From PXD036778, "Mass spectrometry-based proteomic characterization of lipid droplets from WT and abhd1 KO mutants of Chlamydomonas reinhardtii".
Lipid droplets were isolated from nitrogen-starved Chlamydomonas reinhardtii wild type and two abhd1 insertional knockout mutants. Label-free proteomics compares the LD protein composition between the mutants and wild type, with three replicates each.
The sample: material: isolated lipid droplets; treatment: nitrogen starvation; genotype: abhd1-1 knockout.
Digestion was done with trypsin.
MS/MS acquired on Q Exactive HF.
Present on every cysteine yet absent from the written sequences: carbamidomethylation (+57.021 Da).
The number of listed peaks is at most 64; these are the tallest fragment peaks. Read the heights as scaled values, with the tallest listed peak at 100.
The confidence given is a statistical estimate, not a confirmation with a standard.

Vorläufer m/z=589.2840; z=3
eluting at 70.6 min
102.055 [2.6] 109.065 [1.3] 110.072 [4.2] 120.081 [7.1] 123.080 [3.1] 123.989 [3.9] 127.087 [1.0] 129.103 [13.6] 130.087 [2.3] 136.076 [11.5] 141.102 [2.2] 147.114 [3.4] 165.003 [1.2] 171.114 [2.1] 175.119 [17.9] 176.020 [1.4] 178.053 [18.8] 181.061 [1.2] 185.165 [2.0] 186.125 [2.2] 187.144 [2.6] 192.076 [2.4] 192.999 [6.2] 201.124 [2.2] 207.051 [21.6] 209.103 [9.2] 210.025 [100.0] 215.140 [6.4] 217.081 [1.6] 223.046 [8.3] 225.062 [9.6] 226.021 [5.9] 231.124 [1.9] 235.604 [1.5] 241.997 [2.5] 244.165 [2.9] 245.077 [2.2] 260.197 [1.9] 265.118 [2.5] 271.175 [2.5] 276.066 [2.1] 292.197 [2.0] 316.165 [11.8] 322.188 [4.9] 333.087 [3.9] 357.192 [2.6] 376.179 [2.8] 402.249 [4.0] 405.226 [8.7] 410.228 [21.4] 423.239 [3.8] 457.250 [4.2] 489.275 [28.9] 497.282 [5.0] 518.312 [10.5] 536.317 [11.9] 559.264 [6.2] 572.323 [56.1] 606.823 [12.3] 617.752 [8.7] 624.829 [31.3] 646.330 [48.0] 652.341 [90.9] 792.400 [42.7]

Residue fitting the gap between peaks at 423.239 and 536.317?
A difference of 113.078 is observed; it matches leucine or isoleucine (L/I), residue mass 113.084.

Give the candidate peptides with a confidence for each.
AHLTLVCDGM(ox)YSNLR, confident, 99%

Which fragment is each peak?
175.12 y(1)
402.25 y(3)
489.28 y(4)
652.34 y(5)
209.10 b(2)
322.19 b(3)
423.24 b(4)
536.32 b(5)
271.18 y(2)-NH3
792.40 y(7)-CH4SO
405.23 b(4)-H2O
518.31 b(5)-H2O
333.09 internal-CDG
110.07 imm H
136.08 imm Y

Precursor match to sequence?
A theoretical m/z of 589.2835 puts the error at +0.8 ppm.

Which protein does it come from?
Squalene monooxygenase (CHLRE_17g734644v5, A0A2K3CR99), residues 198 to 212.